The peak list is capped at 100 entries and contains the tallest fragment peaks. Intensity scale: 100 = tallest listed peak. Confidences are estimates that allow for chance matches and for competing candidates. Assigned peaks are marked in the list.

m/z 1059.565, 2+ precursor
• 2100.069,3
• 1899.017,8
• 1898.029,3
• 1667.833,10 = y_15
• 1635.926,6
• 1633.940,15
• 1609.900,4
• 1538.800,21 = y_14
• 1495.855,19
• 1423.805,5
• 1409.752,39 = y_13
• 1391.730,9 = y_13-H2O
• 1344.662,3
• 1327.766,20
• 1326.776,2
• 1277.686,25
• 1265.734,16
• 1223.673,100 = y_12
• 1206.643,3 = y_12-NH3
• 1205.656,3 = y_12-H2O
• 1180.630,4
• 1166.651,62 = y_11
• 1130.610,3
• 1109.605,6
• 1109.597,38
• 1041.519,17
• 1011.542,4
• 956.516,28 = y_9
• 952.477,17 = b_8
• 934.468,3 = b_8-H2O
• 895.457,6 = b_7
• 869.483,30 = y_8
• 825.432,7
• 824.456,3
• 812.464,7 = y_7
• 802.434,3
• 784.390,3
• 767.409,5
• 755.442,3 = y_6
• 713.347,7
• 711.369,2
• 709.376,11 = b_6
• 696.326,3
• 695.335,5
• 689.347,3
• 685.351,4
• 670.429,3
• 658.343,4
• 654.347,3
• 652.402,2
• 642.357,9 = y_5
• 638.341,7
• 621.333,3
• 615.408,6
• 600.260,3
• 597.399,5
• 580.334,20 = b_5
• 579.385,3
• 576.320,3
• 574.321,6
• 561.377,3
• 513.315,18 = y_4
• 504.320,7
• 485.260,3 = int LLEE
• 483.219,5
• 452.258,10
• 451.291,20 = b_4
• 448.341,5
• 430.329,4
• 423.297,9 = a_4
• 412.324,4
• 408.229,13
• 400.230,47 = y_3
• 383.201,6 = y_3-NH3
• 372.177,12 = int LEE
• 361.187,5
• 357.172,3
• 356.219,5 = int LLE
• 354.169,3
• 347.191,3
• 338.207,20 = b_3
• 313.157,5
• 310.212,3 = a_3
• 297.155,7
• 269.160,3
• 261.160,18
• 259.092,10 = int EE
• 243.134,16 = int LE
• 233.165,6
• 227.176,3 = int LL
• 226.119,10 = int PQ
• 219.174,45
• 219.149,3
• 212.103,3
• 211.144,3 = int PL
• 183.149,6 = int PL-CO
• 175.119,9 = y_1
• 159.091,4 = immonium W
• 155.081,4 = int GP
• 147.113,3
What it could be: {"(-17.03)-QLLLEEWGPLSGGLELPQR": 0.99}
Modifications: cyclisation to pyroglutamate on the N-terminus; Elemental formula: C97H152N24O29; Calculated monoisotopic mass: 2117.1157 Da; Share of listed intensity explained: 57%; Cleavages seen: 14 of 18; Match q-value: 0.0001; Protein match: F-box only protein 50 (NCCRP1, Q6ZVX7); Position in protein: 71-89; Taxon: Homo sapiens; Order not fixed by the main ion series: Q1-L3, P9-L10, P17-Q18

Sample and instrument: Species: Homo sapiens. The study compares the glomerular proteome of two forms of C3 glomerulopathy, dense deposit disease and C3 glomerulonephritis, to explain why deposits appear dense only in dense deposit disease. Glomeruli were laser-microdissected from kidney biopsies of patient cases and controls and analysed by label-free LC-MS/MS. Recorded for this sample: material: laser-microdissected glomeruli (FFPE kidney biopsy); clinical group: dense deposit disease. Protease for the digest: trypsin.